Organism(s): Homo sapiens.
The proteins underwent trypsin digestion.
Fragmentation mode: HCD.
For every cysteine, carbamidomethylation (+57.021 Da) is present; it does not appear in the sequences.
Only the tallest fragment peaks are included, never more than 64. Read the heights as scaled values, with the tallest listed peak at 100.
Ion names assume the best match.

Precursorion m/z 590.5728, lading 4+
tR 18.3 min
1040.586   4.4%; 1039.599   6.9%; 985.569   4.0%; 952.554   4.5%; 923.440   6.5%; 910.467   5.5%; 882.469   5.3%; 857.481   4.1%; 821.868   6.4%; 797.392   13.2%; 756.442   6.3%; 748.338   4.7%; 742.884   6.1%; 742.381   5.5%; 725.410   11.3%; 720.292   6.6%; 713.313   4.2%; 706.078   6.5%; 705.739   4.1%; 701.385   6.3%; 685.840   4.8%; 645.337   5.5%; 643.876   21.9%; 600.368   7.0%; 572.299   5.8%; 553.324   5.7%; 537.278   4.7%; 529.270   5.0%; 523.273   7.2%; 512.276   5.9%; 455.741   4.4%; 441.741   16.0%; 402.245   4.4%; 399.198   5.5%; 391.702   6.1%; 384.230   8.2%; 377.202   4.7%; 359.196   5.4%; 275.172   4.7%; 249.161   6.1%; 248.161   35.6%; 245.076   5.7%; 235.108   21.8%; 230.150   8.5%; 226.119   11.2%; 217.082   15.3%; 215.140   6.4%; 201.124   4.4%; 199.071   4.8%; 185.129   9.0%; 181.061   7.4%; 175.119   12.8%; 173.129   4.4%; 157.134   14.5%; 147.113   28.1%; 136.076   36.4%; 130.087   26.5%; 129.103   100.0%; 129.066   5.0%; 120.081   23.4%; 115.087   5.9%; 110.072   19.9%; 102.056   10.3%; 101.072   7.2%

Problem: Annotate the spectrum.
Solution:
147.113 → y1
248.161 → y2
377.202 → y3
701.385 → y6
857.481 → y7
985.569 → y8
600.368 → y10(2+)
643.876 → y11(2+)
725.410 → y12(2+)
705.739 → y18(3+)
245.076 → b2
529.270 → b4
797.392 → b7
399.198 → b7(2+)
910.467 → b8
455.741 → b8(2+)
537.278 → b9(2+)
129.103 → y1-H2O
130.087 → y1-NH3
230.150 → y2-H2O
359.196 → y3-H2O
742.884 → b13-H2O(2+)
217.082 → a2
101.072 → immonium Q
102.056 → immonium E
136.076 → immonium Y
706.078 → y18(3+) isotope

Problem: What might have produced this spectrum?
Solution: DEKRPGNIYSTLKRPQVETK
Estimated probability: 99%